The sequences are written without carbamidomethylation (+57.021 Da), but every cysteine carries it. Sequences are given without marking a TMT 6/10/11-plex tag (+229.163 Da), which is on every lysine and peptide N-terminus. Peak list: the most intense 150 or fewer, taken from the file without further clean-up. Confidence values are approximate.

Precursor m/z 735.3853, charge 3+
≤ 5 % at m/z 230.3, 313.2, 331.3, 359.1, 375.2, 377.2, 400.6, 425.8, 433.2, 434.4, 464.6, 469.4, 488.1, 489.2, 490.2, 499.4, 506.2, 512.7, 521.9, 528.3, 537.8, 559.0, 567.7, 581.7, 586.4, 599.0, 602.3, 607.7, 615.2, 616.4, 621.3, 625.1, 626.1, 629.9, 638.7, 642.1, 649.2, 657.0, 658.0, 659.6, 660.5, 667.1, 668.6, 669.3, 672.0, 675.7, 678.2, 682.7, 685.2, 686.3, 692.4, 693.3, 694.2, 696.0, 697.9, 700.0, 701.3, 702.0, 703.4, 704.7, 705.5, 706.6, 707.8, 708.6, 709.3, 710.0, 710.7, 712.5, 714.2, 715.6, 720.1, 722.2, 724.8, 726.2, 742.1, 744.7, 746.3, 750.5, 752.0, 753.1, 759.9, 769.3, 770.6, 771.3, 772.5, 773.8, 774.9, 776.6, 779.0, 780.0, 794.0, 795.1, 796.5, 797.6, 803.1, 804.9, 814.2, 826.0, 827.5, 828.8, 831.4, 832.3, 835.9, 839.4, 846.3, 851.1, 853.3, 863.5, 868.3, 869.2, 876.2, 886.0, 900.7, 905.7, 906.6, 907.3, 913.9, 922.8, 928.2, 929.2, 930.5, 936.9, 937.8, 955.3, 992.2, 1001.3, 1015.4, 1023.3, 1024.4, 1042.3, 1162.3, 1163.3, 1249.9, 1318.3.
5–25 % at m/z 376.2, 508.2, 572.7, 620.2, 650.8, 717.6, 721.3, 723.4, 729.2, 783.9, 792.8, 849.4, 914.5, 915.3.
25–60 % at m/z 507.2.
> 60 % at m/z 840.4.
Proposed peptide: EQQAQNSFSSFTLMK
Confidence in the match: secure, 99%
Mods: only the fixed ones
Elemental formula: C91[13C]8H156N22[15N]2O30S
Calculated mass: 2203.1349 Da
Precursor mass error: -0.4 ppm
Share of listed intensity explained: 66%
Cleavages seen: 6 of 14
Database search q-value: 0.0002
Observed mass: 2203.134 Da
Ions assigned: 376.2 (y1); 507.2 (y2); 620.2 (y3); 721.3 (y4); 581.7 (b8++); 625.1 (b9++); 792.8 (b12++); 849.4 (b13++); 915.3 (b14++); 489.2 (y2-H2O); 602.3 (y3-H2O); 572.7 (b8-H2O++); 659.6 (b10-H2O++); 783.9 (b12-H2O++); 840.4 (b13-H2O++); 905.7 (b14-H2O++); 729.2 (p-H2O+++); 377.2 (y1 iso1); 490.2 (y2-H2O iso1); 621.3 (y3 iso1); 722.2 (y4 iso1)

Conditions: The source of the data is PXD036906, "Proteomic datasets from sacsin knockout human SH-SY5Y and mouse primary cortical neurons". Taxon: Mus musculus. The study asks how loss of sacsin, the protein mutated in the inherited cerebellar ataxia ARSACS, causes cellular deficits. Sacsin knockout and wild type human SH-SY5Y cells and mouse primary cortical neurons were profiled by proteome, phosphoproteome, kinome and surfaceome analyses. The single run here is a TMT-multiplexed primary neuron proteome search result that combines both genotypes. Protease for the digest: trypsin. Which fragmentation method? CID. Fragment m/z values are accurate only to about 0.5.